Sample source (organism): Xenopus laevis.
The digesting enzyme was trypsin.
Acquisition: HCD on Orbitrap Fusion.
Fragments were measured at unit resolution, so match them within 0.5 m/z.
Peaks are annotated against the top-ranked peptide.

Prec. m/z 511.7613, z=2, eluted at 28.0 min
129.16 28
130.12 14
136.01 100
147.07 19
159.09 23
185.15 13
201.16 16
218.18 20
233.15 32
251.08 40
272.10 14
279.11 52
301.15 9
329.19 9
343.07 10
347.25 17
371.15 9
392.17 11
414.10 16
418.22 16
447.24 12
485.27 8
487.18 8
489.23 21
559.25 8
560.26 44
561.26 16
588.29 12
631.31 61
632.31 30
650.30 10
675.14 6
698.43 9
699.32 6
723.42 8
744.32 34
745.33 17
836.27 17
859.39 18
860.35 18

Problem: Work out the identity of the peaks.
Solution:
147.07	y(1)
218.18	y(2)
347.25	y(3)
418.22	y(4)
489.23	y(5)
560.26	y(6)
631.31	y(7)
744.32	y(8)
859.39	y(9)
279.11	b(2)
392.17	b(3)
129.16	y(1)-H2O
329.19	y(3)-H2O
251.08	a(2)
561.26	y(6) M+1
632.31	y(7) M+1
745.33	y(8) M+1

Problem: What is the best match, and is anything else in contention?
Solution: YDIAAAAEAK
Estimated probability: 0.99

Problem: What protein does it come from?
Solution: Replication factor C subunit 1 (rfc1.L, A0A974DXM6), residues 481 to 490.

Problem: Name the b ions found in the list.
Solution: b2 and b3.